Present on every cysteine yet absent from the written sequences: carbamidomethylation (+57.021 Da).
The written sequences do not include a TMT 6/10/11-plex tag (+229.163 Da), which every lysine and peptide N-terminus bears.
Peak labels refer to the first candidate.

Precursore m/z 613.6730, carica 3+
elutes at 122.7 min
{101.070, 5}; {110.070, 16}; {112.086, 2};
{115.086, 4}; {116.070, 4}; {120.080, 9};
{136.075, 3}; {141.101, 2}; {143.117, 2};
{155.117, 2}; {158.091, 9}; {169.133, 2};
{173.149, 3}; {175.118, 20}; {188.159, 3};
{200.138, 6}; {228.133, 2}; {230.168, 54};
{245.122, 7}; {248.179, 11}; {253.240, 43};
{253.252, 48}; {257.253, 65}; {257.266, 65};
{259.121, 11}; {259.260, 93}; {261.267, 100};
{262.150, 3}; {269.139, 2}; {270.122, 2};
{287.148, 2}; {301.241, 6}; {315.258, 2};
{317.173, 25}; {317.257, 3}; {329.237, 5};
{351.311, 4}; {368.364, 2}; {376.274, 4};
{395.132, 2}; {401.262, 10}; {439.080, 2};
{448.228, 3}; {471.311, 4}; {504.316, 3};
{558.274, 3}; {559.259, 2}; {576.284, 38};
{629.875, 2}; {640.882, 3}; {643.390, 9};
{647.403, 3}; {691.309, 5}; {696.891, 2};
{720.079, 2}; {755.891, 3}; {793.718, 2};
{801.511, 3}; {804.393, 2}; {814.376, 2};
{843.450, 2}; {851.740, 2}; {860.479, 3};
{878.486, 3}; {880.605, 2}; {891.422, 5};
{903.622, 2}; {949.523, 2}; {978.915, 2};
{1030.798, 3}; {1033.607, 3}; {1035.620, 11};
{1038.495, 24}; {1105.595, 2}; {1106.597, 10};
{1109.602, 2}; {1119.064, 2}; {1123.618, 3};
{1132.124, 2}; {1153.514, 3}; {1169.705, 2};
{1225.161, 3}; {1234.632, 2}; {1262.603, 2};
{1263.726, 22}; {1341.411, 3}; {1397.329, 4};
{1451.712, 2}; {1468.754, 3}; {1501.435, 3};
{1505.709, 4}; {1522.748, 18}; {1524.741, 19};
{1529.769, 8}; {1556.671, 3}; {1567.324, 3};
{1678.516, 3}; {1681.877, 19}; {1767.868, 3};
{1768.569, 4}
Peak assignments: whole tag (230.17) | y4 (576.28) | y8 (1038.50) | b7 (1263.73) | y1 (175.12) | b5 (1035.62) | b3 2+ (401.26) | Imm-F (120.08) | y1-NH3 (158.09) | y2-NH3 (245.12) | a1 (301.24) | b1 (329.24) | Imm-Q (101.07) | y7 (891.42) | y5 (691.31) | y9 (1153.51) | b3 (801.51) | y10 2+ (755.89) | y2 (262.15) | y3 (448.23) | y4-H2O (558.27) | y4-NH3 (559.26) | y6 (804.39) | Imm-R-NH3 (112.09)
Proposed peptide: VKDFSLDQWSR
P(correct): 99%
Calculated monoisotopic mass: 1838.0092 Da
Bonds covered: 10 of 10
Measured neutral mass: 1837.997 Da
Stretches of unproven order: none

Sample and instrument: The specimen is from Mytilus galloprovincialis. Conditions of this sample: material: oocytes; multiplexed conditions: seawater control, DMSO 1.5 M, ethylene glycol 1.5 M, each cryoprotectant with flash freezing or monitored slow freezing; fraction: 7. Protease: trypsin. Which instrument? LTQ Orbitrap Elite.